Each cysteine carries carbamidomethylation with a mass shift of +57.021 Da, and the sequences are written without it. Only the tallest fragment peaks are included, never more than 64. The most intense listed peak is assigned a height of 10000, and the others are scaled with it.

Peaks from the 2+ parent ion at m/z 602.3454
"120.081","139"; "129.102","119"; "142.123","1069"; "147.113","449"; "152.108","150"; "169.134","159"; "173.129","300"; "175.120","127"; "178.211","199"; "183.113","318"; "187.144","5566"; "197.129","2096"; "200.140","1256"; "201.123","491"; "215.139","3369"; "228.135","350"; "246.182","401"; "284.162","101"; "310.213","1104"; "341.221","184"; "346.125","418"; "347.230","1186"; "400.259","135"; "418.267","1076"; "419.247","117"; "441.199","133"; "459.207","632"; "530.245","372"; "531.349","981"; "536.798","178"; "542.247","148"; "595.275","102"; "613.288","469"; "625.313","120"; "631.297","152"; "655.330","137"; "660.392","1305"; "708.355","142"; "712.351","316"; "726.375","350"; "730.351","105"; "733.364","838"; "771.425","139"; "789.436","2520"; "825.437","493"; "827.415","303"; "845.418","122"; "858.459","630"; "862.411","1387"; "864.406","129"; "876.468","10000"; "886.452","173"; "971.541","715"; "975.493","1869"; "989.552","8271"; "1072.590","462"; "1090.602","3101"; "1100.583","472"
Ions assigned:
y1+ +K	147.113
y2+ +V	246.182
y3+ +T	347.230
y4+ +A	418.267
y5+ +L	531.349
y6+ +E	660.392
y7+ +E	789.436
y8+ +S	876.468
y9+ +L	989.552
y10+ +T	1090.602
b2+ +IT	215.139
y1-H2O+	129.102
y4-H2O+	400.259
y7-H2O+	771.425
y8-H2O+	858.459
y9-H2O+	971.541
y10-H2O+	1072.590
y10-H2O++	536.798
b2-H2O+	197.129
b3-H2O+	310.213
b6-H2O+	655.330
a2+	187.144
int. LS-CO	173.129
int. LS-H2O	183.113
int. LS	201.123
int. SEE	346.125
int. LSEE	459.207
Match: ITLSEELATVK
Confidence: near certain, 99%
Modified residues: none
Molecular formula: C53H94N12O19
Precursor mass error: +0.4 ppm
Explained intensity: 79%
Backbone bonds with an ion: 10 of 10
Taxon: Trichoplusia ni
Measured neutral mass: 1202.676 Da
Residues whose order the peaks leave open: none

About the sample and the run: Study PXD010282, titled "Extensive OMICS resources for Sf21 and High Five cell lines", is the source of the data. Species listed for the study: Spodoptera frugiperda and Trichoplusia ni. Recorded for this sample: strain: High Five; material: cells; extract: tryptic peptides, high pH reversed-phase prefractionated; method: MaxQuant Andromeda peak list, HCD FTMS. Protease for the digest: trypsin. Processing: isotope clusters collapsed and converted to charge 1; other peaks left as measured.